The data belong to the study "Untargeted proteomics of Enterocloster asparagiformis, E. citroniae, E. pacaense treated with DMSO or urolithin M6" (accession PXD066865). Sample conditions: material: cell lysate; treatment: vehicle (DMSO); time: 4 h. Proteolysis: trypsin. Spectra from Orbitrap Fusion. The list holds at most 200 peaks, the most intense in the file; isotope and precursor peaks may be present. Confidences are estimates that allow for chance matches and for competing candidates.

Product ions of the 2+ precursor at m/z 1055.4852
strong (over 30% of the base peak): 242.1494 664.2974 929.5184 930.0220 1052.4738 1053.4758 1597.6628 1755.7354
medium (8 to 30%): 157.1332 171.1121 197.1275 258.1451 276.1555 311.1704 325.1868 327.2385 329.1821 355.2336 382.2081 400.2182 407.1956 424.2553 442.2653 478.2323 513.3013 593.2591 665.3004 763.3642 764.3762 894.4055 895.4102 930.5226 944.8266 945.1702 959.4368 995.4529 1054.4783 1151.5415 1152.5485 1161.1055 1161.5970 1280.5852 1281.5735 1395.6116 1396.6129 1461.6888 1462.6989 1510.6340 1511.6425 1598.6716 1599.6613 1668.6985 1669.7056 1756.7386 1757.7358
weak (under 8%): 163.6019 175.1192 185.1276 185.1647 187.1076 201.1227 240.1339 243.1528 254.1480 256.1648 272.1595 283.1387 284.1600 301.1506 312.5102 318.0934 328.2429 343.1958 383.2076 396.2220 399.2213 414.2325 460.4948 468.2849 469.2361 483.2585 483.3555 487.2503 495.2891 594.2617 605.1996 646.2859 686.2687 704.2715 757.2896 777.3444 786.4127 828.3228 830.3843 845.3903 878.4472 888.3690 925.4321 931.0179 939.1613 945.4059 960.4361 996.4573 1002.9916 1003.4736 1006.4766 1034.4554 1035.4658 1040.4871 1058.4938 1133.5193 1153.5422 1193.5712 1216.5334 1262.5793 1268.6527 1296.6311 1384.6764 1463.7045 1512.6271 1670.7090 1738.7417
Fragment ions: 276.1555 is y2; 407.1956 is y3; 478.2323 is y4; 593.2591 is y5; 664.2974 is y6; 763.3642 is y7; 894.4055 is y8; 995.4529 is y9; 1052.4738 is y10; 1151.5415 is y11; 1280.5852 is y12; 1395.6116 is y13; 1510.6340 is y14; 1597.6628 is y15; 1668.6985 is y16; 1755.7354 is y17; 171.1121 is b2; 242.1494 is b3; 355.2336 is b4; 442.2653 is b5; 513.3013 is b6; 830.3843 is b9; 959.4368 is b10; 1058.4938 is b11; 258.1451 is y2-H2O; 646.2859 is y6-H2O; 1034.4554 is y10-H2O; 1262.5793 is y12-H2O; 424.2553 is b5-H2O; 495.2891 is b6-H2O; 1040.4871 is b11-H2O; 327.2385 is a4; 157.1332 is internal AI-CO; 185.1276 is internal AI; 201.1227 is internal IS; 254.1480 is internal AIS-H2O; 256.1648 is internal AAI; 272.1595 is internal AIS; 318.0934 is internal SDD; 343.1958 is internal AAIS; 243.1528 is b3 iso1; 328.2429 is a4 iso1; 594.2617 is y5 iso1; 665.3004 is y6 iso1; 895.4102 is y8 iso1; 960.4361 is b10 iso1; 996.4573 is y9 iso1; 1035.4658 is y10-H2O iso1; 1053.4758 is y10 iso1; 1054.4783 is y10 iso2; 1152.5485 is y11 iso1; 1153.5422 is y11 iso2; 1396.6129 is y13 iso1; 1511.6425 is y14 iso1; 1598.6716 is y15 iso1; 1599.6613 is y15 iso2; 1669.7056 is y16 iso1; 1670.7090 is y16 iso2; 1756.7386 is y17 iso1; 1757.7358 is y17 iso2
ID: VAAISASDDEVGTMVADAMEK, probability 0.99
Modified residues: none | Elemental formula: C86H144N22O35S2 | Explained intensity: 67% | Cleavages seen: 18 of 20 | Measured neutral mass: 2108.956 Da | Residues the ladder does not order: V1-A2, E20-K21